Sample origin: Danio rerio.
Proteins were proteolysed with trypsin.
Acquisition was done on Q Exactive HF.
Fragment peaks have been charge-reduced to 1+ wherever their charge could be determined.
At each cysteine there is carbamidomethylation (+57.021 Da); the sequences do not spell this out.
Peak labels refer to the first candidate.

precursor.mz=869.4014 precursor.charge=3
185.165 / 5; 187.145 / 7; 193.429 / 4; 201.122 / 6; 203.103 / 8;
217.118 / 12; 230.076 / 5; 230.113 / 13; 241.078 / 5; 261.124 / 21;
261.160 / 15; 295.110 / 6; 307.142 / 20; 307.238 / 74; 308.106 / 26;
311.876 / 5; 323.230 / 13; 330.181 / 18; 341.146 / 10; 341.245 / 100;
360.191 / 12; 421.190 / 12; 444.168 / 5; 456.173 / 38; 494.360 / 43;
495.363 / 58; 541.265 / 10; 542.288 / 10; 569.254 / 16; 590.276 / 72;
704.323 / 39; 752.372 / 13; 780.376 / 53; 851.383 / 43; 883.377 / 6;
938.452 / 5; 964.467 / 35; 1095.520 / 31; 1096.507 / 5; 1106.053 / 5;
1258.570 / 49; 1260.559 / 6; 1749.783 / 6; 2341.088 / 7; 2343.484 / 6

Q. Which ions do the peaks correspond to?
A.
  307.142 y2
  308.106 b2
  341.146 int. PEN
  360.191 int. PYV
  421.190 b3
  444.168 int. PWC
  456.173 int. PEND
  569.254 int. PENDI
  590.276 y4
  704.323 y5
  780.376 b6
  851.383 y6
  964.467 y7
  1095.520 y8
  1258.570 y9

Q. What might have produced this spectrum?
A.
1) FCLPYVPENDIYMLFNPWCK [99%]

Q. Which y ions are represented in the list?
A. y2, y4, y5, y6, y7, y8 and y9.

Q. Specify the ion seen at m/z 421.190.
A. m/z 421.190 corresponds to b3, i.e. the first 3 residues (FCL), charge 1+.

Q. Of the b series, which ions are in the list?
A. b2, b3 and b6.

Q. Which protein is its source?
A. Protein-glutamine gamma-glutamyltransferase K (tgm1l2, A0AC58IMJ0), residues 295 to 314.